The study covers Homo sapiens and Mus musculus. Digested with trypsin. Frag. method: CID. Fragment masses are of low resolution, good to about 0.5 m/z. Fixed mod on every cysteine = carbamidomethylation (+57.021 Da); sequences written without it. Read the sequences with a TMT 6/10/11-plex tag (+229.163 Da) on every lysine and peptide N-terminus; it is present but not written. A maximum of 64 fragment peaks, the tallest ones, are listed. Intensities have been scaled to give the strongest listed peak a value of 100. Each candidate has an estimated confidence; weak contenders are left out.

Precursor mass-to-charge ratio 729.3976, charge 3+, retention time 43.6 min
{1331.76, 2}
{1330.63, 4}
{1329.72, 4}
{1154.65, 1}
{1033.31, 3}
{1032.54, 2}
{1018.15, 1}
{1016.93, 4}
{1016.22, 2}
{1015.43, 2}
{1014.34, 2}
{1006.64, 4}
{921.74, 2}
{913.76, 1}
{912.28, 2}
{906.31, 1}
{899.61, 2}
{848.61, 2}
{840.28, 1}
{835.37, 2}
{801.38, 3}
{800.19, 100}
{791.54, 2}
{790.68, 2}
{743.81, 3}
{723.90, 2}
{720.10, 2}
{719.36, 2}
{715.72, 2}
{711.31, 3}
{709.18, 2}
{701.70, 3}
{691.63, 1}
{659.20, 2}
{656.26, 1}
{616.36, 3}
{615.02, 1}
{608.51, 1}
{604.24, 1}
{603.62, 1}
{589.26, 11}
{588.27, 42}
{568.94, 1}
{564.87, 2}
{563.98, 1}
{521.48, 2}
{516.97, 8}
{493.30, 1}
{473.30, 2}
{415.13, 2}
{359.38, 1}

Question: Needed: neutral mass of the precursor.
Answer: 2185.171 Da, which is the difference m/z − 1.00728 multiplied by 3.

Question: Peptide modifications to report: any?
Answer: No, none to report.

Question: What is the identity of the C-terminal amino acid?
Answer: Arginine [R].

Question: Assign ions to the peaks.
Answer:
mz,ion
516.97,y10++
1329.72,y13 +PSL
743.81,y14++ +R
835.37,b13++
1006.64,b17++
1015.43,y10-NH3
588.27,y6 or b3
800.19,y15++ or b12++
1330.63,y13 isotope

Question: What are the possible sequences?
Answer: {"ENDLRPSLPPSYAATVAR": "99%"}

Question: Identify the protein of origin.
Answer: WD repeat domain phosphoinositide-interacting protein 1 (Wipi1, Q8R3E3, Mus musculus), residues 370 to 387.

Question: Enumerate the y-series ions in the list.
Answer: y10, y13 and y14.

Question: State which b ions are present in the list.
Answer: b13 and b17.